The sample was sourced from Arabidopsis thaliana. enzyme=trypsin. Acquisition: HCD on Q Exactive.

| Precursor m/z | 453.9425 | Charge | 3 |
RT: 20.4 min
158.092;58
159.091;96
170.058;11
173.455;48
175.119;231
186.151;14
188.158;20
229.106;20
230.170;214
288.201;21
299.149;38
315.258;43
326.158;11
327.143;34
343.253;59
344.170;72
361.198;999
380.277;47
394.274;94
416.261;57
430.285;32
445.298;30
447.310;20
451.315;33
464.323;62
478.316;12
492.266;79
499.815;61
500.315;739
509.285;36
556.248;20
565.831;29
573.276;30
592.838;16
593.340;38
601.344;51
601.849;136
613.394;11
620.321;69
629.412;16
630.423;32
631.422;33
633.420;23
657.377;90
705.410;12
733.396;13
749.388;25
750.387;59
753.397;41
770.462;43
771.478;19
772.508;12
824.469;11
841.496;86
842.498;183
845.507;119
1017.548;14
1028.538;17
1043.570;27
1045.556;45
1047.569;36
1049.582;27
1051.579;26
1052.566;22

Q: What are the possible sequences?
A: (tmt)-ISK(tmt)PDWR
Conf.: good

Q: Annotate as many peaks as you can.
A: 361.198: y2, 500.315: b5++, 175.119: y1, 230.170: intact tag, 159.091: imm W, 394.274: b3++, 657.377: int SK(tmt)PD, 344.170: y2-NH3, 343.253: b1, 158.092: y1-NH3, 315.258: a1, 509.285: y6++, 430.285: b2, 445.298: int SK(tmt), 573.276: y4, 556.248: y4-NH3

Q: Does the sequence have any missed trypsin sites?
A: Zero missed sites.

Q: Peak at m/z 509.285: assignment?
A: m/z 509.285, ion y6++, the last 6 residues (SKPDWR), charge 2+.

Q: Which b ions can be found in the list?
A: b1, b2, b3 and b5.